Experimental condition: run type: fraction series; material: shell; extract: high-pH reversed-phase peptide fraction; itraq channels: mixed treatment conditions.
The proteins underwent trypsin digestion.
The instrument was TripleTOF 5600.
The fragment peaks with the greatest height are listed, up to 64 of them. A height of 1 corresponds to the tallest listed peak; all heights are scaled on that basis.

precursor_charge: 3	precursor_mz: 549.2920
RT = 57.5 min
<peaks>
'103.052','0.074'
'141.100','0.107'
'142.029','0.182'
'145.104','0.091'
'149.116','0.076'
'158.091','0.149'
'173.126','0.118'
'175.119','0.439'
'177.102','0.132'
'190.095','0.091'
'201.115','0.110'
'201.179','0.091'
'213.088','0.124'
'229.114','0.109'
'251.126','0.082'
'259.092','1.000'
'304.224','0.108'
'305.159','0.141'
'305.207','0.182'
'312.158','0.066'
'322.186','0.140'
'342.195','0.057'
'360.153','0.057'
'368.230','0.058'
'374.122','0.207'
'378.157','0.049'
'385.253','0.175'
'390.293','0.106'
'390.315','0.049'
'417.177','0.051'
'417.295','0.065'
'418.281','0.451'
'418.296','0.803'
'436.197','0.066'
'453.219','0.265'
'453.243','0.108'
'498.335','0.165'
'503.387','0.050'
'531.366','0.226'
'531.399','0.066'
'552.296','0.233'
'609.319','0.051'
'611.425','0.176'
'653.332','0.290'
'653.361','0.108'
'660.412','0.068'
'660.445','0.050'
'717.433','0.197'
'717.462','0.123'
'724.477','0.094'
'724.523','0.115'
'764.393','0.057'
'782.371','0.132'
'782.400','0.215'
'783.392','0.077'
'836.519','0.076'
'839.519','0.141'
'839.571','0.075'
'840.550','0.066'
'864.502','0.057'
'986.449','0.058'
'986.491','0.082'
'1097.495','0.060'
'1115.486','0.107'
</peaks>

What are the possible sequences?
[iTRAQ8plex]-IIEGFETVMFR
Confidence in the match: high
Other contenders: none found

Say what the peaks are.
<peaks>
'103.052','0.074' none
'141.100','0.107' none
'142.029','0.182' none
'145.104','0.091' none
'149.116','0.076' none
'158.091','0.149' y_1-NH3
'173.126','0.118' none
'175.119','0.439' y_1
'177.102','0.132' none
'190.095','0.091' none
'201.115','0.110' none
'201.179','0.091' none
'213.088','0.124' none
'229.114','0.109' none
'251.126','0.082' none
'259.092','1.000' none
'304.224','0.108' none
'305.159','0.141' y_2-NH3
'305.207','0.182' whole tag
'312.158','0.066' none
'322.186','0.140' y_2
'342.195','0.057' none
'360.153','0.057' internal-FET-H2O
'368.230','0.058' none
'374.122','0.207' none
'378.157','0.049' internal-FET
'385.253','0.175' none
'390.293','0.106' a_1
'390.315','0.049' none
'417.177','0.051' none
'417.295','0.065' none
'418.281','0.451' none
'418.296','0.803' b_1
'436.197','0.066' y_3-NH3
'453.219','0.265' y_3
'453.243','0.108' none
'498.335','0.165' none
'503.387','0.050' a_2
'531.366','0.226' b_2
'531.399','0.066' none
'552.296','0.233' y_4
'609.319','0.051' none
'611.425','0.176' none
'653.332','0.290' y_5
'653.361','0.108' none
'660.412','0.068' b_3
'660.445','0.050' none
'717.433','0.197' b_4
'717.462','0.123' none
'724.477','0.094' none
'724.523','0.115' none
'764.393','0.057' y_6-H2O
'782.371','0.132' none
'782.400','0.215' y_6
'783.392','0.077' y_6 13C
'836.519','0.076' a_5
'839.519','0.141' none
'839.571','0.075' none
'840.550','0.066' none
'864.502','0.057' b_5
'986.449','0.058' none
'986.491','0.082' y_8
'1097.495','0.060' y_9-H2O
'1115.486','0.107' y_9
</peaks>

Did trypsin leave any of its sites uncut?
Zero missed sites.

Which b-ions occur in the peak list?
b1, b2, b3, b4 and b5.

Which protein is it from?
HP domain-containing protein (Ahy_A04g020442, A0A445DHP5), residues 324 to 334.